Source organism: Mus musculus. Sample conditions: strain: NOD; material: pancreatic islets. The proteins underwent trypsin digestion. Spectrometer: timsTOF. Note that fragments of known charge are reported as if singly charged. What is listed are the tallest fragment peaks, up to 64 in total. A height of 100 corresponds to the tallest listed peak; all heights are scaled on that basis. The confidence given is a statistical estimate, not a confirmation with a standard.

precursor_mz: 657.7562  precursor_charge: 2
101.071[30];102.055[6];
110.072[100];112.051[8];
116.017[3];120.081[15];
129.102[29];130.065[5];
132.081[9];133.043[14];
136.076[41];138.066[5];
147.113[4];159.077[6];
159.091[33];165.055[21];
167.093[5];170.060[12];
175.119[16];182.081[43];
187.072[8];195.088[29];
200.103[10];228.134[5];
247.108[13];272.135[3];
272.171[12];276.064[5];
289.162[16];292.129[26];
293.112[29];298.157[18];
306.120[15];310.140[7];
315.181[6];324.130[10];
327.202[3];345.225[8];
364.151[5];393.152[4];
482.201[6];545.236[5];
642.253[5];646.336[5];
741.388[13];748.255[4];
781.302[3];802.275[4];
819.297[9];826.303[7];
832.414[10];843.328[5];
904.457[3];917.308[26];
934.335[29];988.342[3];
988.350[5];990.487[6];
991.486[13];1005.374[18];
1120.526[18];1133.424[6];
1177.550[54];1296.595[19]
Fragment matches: 182.081 y1 +Y; 310.140 y2 +Q; 315.181 b2 +WK; 545.236 b4 +DD; 934.335 b7 +NC(cam)D; 1005.374 b8 +A; 1133.424 b9 +Q; 292.129 y2-18; 293.112 y2-17; 364.151 y3-17; 298.157 b2-17; 642.253 b5-17; 802.275 b6-17; 917.308 b7-17; 988.350 b8-17; 101.071 immonium Q; 133.043 immonium C(cam); 136.076 immonium Y; 159.091 immonium W
Peptide: WKDDNC(cam)DAQY (0.99)
PTMs: carbamidomethylation on C6; Explained intensity: 38%; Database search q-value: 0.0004; Protein match: Lithostathine-1 (Reg1, P43137); Location: 148-157; Protein's organism: Mus musculus; Order not shown by the fragments: W1-K2, N5-D7